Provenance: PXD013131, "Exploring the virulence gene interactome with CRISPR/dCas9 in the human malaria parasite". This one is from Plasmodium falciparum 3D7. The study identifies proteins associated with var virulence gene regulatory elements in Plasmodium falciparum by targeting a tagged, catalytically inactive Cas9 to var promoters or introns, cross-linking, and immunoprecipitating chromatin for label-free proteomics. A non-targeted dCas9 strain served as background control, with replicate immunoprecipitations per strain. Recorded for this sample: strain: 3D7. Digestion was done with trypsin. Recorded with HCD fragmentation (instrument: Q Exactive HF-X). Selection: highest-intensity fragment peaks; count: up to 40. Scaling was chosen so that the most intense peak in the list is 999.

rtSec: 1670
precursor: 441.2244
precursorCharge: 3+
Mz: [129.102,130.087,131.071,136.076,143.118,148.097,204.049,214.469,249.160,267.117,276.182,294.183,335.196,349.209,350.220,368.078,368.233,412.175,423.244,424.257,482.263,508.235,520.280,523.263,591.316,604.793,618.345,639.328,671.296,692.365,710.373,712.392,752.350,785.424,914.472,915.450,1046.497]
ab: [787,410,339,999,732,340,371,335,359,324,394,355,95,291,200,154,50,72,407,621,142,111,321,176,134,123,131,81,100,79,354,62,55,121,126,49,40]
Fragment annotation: [(294.183, "y(2)"), (520.280, "y(4)"), (785.424, "y(6)"), (914.472, "y(7)"), (523.263, "y(8)^2"), (604.793, "y(9)^2"), (129.102, "y(1)-18"), (130.087, "y(1)-17"), (639.328, "y(5)-18"), (249.160, "a(2)"), (136.076, "imm(Y)")]
Putative IDs:
#1 IYMEKHPEFK (0.99)
PTMs: none
Chemical formula: C62H92N14O16S
Precursor mass error: -1.7 ppm
Cleavages seen: 6 of 9
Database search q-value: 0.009
Protein's organism: Plasmodium falciparum
Precursor neutral mass: 1320.651 Da